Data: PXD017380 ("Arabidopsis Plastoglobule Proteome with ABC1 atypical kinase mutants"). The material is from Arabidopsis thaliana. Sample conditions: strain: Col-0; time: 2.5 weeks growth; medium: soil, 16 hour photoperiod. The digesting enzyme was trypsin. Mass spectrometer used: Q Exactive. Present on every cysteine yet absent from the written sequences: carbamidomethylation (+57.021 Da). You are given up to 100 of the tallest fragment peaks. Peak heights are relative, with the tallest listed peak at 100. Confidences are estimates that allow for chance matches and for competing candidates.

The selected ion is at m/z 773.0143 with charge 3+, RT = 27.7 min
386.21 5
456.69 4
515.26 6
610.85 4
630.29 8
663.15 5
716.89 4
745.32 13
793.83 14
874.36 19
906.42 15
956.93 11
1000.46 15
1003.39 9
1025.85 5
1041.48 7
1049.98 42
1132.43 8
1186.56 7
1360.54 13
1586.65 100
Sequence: AM[Oxidation]VSTPKPELDEEEDDENPR (confident)
Molecular formula: C94H149N25O41S
Calculated mass: 2316.0064 Da
Precursor error: +6.3 ppm
Bonds covered: 12 of 19
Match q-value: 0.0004
Identified fragments:
mz,ion
515.26,y4
630.29,y5
745.32,y6
793.83,y13++
874.36,y7
906.42,y15++
956.93,y16++
1000.46,y17++
1003.39,y8
1041.48,y18-NH3++
1049.98,y18++
1132.43,y9
1360.54,y11
1586.65,y13